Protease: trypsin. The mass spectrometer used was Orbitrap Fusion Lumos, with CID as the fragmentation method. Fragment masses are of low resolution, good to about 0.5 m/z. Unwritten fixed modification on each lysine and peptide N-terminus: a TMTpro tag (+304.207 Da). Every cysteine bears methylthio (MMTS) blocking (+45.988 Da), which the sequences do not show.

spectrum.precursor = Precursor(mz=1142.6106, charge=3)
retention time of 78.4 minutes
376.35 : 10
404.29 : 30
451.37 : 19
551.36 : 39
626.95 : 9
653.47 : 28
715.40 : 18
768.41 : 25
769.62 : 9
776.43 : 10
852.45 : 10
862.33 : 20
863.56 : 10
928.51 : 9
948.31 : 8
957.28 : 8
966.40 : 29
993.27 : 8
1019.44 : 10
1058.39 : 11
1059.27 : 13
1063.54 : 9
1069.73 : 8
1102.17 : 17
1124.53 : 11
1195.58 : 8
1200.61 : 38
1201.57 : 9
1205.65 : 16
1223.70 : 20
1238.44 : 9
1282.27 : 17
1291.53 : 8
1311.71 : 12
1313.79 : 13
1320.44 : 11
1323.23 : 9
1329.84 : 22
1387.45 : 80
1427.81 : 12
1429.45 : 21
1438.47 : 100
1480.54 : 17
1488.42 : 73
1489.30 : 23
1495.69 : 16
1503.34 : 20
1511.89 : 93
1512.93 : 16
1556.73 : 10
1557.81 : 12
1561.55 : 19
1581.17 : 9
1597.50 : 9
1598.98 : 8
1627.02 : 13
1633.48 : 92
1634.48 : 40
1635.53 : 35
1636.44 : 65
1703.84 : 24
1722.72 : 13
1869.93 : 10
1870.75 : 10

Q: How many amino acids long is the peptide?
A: 22 residues.

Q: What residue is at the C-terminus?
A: That is lysine (K).

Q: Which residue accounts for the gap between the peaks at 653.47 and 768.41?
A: With a residue mass of 115.03, aspartate (D) matches the gap of 114.94.

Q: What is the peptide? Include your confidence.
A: VFPQSSSWSGQNIFENIKDSDK
Confidence: 0.99
Other possibilities: none

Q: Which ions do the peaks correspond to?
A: 451.37 is y1, 653.47 is y3, 768.41 is y4, 1200.61 is y5, 1313.79 is y6, 1427.81 is y7, 1703.84 is y9, 852.45 is y9²⁺, 966.40 is y11²⁺, 1058.39 is y13²⁺, 1102.17 is y14²⁺, 1282.27 is y17²⁺, 1438.47 is y20²⁺, 1511.89 is y21²⁺, 404.29 is b1, 551.36 is b2, 776.43 is b4, 1223.70 is b8, 1495.69 is b11, 862.33 is b13²⁺, 1869.93 is b14, 1329.84 is b18²⁺, 1387.45 is b19²⁺, 1488.42 is b21²⁺, 957.28 is y11-H2O²⁺, 1429.45 is y20-H2O²⁺, 1205.65 is b8-H2O, 376.35 is a1, 1195.58 is y15²⁺ or a8, 1201.57 is y5 iso1, 1870.75 is b14 iso1

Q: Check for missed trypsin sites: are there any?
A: Yes, 1; the enzyme did not cut after K18.

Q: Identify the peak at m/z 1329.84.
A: The peak at m/z 1329.84 comes from b18²⁺, that is, the first 18 residues (VFPQSSSWSGQNIFENIK), charge 2+.

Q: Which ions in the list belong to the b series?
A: b1, b2, b4, b8, b11, b13, b14, b18, b19 and b21.